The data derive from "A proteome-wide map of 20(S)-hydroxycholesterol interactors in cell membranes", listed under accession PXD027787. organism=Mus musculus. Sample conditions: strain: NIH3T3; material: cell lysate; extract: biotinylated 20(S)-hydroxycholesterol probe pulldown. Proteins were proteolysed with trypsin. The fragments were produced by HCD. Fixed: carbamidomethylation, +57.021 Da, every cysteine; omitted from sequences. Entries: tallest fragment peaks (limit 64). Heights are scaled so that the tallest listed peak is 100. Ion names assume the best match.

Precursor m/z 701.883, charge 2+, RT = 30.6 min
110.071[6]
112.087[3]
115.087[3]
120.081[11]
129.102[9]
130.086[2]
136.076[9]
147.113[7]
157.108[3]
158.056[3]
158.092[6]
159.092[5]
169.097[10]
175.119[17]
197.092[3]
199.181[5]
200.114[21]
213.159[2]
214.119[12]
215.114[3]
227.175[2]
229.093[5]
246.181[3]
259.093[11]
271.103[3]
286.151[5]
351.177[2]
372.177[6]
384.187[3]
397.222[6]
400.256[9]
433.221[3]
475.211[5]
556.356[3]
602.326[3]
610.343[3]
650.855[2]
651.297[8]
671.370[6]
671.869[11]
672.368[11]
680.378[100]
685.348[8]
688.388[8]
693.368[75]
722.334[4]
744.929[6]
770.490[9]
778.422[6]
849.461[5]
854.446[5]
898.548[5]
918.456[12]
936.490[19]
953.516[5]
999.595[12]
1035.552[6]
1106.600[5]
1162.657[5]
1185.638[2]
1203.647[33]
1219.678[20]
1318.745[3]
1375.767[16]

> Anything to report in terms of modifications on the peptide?
Yes, list carbamylation on the N-terminus.

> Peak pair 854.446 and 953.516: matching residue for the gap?
For a gap of 99.070, the match is valine (V), with residue mass 99.068.

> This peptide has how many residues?
The peptide is 14 residues long.

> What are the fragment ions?
175.119 [y1], 778.422 [y8], 849.461 [y9], 936.490 [y10], 1035.552 [y11], 1106.600 [y12], 1203.647 [y13], 602.326 [y13^2], 200.114 [b1], 854.446 [b9], 953.516 [b10], 157.108 [y1-H2O], 158.092 [y1-NH3], 215.114 [y2-NH3], 286.151 [y3-NH3], 433.221 [y4-NH3], 1185.638 [y13-H2O], 351.177 [b3-NH3], 693.368 [parent-NH3^2], 112.087 [R-NH3 immonium], 120.081 [F immonium]

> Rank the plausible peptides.
- (+43.01)-RPAVSAASAVFAGR, 0.85